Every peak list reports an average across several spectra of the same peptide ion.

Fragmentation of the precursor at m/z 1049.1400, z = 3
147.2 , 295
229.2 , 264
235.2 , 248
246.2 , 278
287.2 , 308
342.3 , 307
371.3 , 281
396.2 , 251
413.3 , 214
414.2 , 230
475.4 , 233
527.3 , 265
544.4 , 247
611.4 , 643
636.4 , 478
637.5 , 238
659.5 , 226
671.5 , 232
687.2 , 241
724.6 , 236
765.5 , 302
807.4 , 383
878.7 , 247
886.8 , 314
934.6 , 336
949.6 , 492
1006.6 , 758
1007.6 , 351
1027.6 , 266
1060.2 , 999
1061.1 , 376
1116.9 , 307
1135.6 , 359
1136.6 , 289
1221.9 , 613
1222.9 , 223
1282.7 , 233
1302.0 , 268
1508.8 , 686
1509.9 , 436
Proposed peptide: DNGSGLC(cam)PLLPHSSSDPEFEGPTDAGFDVK (90%)
Molecular formula: C135H201N35O50S; Calculated mass: 3144.3982 Da; Share of listed intensity explained: 67%; Bond coverage: 13 of 29
Peak assignments:
1060.2,y20^2+
1006.6,y10
1508.8,y14
1221.9,y23^2+
949.6,y9
636.4,y6
1509.9,y14 13C
1135.6,y11
1007.6,y10 13C
287.2,b3
1116.9,y21^2+
147.2,y1
1136.6,y11 13C
246.2,y2
1302.0,y24^2+
1027.6,b10
527.3,b6-NH3
229.2,y2-NH3
544.4,b6
687.2,b7-NH3
637.5,y6 13C
475.4,y9^2+
1282.7,y12
414.2,b5-NH3
413.3,b5-H2O

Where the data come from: Species: Zea mays. Acquired with HCD fragmentation. Fragment m/z values are accurate only to about 0.5.